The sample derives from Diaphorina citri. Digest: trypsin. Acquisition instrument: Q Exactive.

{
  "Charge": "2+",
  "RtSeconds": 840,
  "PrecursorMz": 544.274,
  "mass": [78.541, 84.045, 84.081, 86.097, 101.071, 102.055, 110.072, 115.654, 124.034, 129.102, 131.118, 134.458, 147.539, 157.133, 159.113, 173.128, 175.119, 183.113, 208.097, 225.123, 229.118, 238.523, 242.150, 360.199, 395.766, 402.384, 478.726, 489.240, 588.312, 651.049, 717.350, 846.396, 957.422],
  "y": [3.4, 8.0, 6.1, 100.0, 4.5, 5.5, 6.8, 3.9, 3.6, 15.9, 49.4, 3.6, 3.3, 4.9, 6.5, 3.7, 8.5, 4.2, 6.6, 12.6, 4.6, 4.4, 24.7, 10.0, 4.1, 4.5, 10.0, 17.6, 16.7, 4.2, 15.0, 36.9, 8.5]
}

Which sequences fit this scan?
LQEEVENAR [0.99]

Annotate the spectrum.
84.045 = imm E-H2O, 86.097 = imm L/I, 101.071 = imm Q, 102.055 = imm E, 175.119 = y1, 225.123 = b2-NH3, 229.118 = internal EV, 242.150 = b2, 360.199 = y3, 478.726 = y8-H2O²⁺, 489.240 = y4, 588.312 = y5, 717.350 = y6, 846.396 = y7, 957.422 = y8-NH3

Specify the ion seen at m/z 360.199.
The identity of the m/z 360.199 peak is y3: the last 3 residues (NAR), charge 1+.